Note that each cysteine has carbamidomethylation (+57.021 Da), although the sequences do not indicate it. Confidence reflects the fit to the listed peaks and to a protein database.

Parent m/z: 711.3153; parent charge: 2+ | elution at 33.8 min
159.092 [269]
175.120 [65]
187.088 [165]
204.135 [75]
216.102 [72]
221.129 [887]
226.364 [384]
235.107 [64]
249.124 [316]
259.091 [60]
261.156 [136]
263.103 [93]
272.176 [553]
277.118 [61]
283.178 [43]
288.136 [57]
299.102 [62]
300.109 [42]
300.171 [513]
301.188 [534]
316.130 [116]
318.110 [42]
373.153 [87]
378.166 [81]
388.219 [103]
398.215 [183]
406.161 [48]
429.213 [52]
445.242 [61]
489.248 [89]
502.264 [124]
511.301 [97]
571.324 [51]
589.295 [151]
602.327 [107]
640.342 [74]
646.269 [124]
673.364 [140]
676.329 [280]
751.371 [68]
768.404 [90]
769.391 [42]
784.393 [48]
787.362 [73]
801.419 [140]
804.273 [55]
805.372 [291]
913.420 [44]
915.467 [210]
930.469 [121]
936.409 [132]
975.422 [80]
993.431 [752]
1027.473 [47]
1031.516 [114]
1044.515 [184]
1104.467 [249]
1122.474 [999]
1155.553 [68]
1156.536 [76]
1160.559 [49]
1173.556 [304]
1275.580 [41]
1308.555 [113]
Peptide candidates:
1. IWEGMESSGGSPGK (probable)
Chemical formula: C60H92N16O22S
Monoisotopic mass: 1420.6293 Da
Explained intensity: 54%
Bond coverage: 12 of 13
Protein match: Pleckstrin homology domain-containing family G member 3 (PLEKHG3, A1L390)
Position in protein: 817-830
Protein's organism: Homo sapiens
Residues whose order the peaks leave open: G13-K14
Ions assigned: 204.14: y2 | 301.19: y3 | 388.22: y4 | 445.24: y5 | 502.26: y6 | 589.30: y7 | 676.33: y8 | 805.37: y9 | 936.41: y10 | 993.43: y11 | 1122.47: y12 | 1308.56: y13 | 300.17: b2 | 429.21: b3 | 283.18: y3-18 | 787.36: y9-18 | 975.42: y11-18 | 1104.47: y12-18 | 646.27: y13-17(2+) | 272.18: a2 | 288.14: internal WE-28 | 316.13: internal WE | 318.11: internal EGM | 373.15: internal WEG | 159.09: Imm-W

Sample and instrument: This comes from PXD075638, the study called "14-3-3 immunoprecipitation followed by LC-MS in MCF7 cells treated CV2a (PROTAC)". organism=Homo sapiens. Experimental condition: strain: MCF7; material: cells; extract: pan-14-3-3 immunoprecipitation. Digestion protease: trypsin. Precursors were fragmented using HCD; instrument: Orbitrap Exploris 480.